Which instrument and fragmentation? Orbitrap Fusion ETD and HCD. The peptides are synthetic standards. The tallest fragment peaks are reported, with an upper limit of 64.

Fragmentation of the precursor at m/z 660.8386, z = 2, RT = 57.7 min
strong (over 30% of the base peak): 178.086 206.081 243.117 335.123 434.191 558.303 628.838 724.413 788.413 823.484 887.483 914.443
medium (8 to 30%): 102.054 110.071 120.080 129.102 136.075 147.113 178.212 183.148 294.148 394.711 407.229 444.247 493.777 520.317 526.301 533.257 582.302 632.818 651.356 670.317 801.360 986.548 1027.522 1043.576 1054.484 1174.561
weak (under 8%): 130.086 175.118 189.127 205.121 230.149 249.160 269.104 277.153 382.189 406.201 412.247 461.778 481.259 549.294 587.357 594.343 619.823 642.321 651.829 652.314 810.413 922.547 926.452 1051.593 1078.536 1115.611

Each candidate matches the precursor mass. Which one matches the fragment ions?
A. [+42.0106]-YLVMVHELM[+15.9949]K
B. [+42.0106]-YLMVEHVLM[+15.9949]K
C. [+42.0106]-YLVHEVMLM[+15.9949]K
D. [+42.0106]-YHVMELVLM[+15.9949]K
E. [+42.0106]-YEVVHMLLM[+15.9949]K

It's E: [+42.0106]-YEVVHMLLM[+15.9949]K. Compare the matched b and y ions: 10 for A, 10 for B, 9 for C, 9 for D and 21 for E.

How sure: 90%
Peak assignments: 102.054 -> E immonium, 110.071 -> H immonium, 129.102 -> y1-H2O, 130.086 -> y1-NH3, 136.075 -> Y immonium, 147.113 -> y1, 178.086 -> a1, 206.081 -> b1, 230.149 -> y2-CH4SO, 269.104 -> int(HM), 294.148 -> y2, 335.123 -> b2, 382.189 -> int(HML), 394.711 -> y6^2, 406.201 -> a3, 407.229 -> y3, 412.247 -> y7-CH4SO^2, 434.191 -> b3, 444.247 -> y7^2, 461.778 -> y8-CH4SO^2, 481.259 -> int(VHML), 493.777 -> y8^2, 520.317 -> y4, 526.301 -> y9-CH4SO^2, 533.257 -> b4, 549.294 -> y9-H2O^2, 558.303 -> y9^2, 587.357 -> y5-CH4SO, 628.838 -> prec-CH4SO^2, 642.321 -> a5, 651.356 -> y5, 651.829 -> prec-H2O^2, 670.317 -> b5, 724.413 -> y6-CH4SO, 788.413 -> y6, 801.360 -> b6, 823.484 -> y7-CH4SO, 887.483 -> y7, 914.443 -> b7, 922.547 -> y8-CH4SO, 986.548 -> y8, 1027.522 -> b8, 1051.593 -> y9-CH4SO, 1174.561 -> b9